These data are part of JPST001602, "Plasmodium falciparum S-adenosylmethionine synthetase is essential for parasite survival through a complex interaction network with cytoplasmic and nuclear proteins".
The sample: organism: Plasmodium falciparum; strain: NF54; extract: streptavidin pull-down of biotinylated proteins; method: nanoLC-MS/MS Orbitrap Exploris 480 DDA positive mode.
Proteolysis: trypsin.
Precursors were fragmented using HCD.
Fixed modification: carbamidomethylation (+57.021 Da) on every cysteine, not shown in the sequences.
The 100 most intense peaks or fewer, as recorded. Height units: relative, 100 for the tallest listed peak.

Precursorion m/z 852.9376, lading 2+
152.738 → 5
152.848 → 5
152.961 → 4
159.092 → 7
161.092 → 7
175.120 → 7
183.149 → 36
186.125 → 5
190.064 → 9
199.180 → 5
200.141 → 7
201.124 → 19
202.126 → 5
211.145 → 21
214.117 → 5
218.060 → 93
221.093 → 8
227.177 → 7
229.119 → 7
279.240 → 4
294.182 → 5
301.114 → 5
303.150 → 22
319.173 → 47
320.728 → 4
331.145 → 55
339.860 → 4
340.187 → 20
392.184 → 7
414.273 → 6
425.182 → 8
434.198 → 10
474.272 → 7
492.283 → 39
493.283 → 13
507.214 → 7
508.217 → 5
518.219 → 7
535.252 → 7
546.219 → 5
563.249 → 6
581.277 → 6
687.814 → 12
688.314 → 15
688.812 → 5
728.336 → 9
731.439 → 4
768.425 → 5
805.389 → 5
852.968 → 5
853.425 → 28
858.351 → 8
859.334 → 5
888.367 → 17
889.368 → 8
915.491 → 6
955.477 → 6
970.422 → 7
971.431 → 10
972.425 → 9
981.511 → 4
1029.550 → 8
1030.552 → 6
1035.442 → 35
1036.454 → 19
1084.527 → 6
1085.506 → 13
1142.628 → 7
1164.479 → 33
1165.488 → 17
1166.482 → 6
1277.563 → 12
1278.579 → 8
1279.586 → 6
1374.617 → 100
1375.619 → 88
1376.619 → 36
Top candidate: YGENVINFYIPTFK [very likely, 90%]
Modified residues: none
Elemental formula: C83H117N17O22
Precursor error: +2.8 ppm
Share of listed intensity explained: 11%
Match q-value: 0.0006
Precursor neutral mass: 1703.861 Da
Order not shown by the fragments: Y1-G2, E3-V5, Y9-I10, P11-T12, F13-K14
Fragment assignments: 221.093 (b2), 294.182 (y2), 474.272 (y4-H2O), 492.283 (y4), 493.283 (y4 isotope), 535.252 (a5), 546.219 (b5-NH3), 563.249 (b5), 768.425 (y6), 915.491 (y7), 1029.550 (y8), 1030.552 (y8 isotope), 1142.628 (y9)
Probably mixed in: CGIPLEFCFFDGSR, charge 2, m/z 852.88; its peaks: 175.120 (y1), 218.060 (b2), 319.173 (y3), 331.145 (b3), 434.198 (y4), 728.336 (y6), 888.367 (y7), 1035.442 (y8), 1164.479 (y9), 1277.563 (y10), 1374.617 (y11)